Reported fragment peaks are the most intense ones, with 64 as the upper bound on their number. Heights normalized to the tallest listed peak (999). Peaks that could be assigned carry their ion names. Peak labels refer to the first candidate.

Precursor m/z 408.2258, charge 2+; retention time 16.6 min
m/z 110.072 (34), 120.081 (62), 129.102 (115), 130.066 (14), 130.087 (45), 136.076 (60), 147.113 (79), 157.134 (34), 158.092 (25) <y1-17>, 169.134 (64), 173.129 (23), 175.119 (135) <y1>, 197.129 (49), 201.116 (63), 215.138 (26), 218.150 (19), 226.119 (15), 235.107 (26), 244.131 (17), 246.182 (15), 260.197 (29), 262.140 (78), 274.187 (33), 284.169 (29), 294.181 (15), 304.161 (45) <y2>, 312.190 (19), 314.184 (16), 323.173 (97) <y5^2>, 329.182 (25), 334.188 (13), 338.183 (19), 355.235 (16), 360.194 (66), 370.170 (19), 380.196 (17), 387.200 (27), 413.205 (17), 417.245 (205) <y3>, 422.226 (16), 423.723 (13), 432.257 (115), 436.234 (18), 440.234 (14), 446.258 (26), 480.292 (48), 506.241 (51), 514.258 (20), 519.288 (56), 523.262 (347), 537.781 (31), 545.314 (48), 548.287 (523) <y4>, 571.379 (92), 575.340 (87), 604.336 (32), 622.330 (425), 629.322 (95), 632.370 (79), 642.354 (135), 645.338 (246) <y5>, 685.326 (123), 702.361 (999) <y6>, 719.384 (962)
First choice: IGPMLER (very high)
Formula: C35H62N10O10S; Mass error: -0.1 ppm; Explained intensity: 36%; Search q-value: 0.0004; Protein: 5'-nucleotidase (PPAR00522_LOCUS22705, A0A7S0YRY2); Position in protein: 603-609

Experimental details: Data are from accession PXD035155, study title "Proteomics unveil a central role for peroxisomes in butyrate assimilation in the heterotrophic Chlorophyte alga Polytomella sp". In terms of species, the sample is from Polytomella sp. SAG 198.80. Sample details: strain: SAG 198.80; material: cells; medium: HAP medium with acetate (1 gC/L); time: exponential growth phase. Digestion: trypsin. These spectra were measured on Q Exactive HF.